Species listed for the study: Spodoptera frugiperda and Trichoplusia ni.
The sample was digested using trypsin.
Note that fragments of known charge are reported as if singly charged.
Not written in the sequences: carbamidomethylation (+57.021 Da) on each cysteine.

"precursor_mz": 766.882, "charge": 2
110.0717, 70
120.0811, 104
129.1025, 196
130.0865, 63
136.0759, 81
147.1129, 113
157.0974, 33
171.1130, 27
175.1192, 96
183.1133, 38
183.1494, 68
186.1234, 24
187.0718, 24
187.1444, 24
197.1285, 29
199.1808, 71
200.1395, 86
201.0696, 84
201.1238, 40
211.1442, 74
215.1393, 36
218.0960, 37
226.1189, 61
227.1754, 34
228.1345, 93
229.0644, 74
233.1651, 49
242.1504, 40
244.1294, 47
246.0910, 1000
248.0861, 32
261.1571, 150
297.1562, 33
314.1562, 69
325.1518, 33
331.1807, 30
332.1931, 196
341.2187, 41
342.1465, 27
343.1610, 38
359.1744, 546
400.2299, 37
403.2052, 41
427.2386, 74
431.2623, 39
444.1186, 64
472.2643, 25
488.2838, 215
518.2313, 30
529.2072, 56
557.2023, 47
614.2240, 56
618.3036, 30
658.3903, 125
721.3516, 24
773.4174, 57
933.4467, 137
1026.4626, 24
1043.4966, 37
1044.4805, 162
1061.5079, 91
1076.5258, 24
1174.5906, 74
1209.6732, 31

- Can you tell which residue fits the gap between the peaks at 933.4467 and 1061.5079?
  Peak-to-peak difference 128.0612; matches glutamine (Q), residue mass 128.0586.

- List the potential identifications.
  MNLIQCDGIGVANK
Confidence: very high
Close rivals: n/a

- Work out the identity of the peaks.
  - y1 +K, 147.11
- y2 +N, 261.16
- y3 +A, 332.19
- y4 +V, 431.26
- y5 +G, 488.28
- y7 +GI, 658.39
- y8 +D, 773.42
- y9 +C, 933.45
- y10 +Q, 1061.51
- y11 +I, 1174.59
- b2 +MN, 246.09
- b3 +L, 359.17
- b4 +I, 472.26
- y1-H2O, 129.10
- y1-NH3, 130.09
- y2-NH3, 244.13
- y10-H2O, 1043.50
- y10-NH3, 1044.48
- b2-NH3, 229.06
- b3-NH3, 342.15
- a2, 218.10
- a3, 331.18
- internal GV, 157.10
- internal GI, 171.11
- internal LI-CO, 199.18
- internal NL-CO, 200.14
- internal LI, 227.18
- internal NL, 228.13
- internal IQ, 242.15
- internal NLI, 341.22
- internal DGIG, 343.16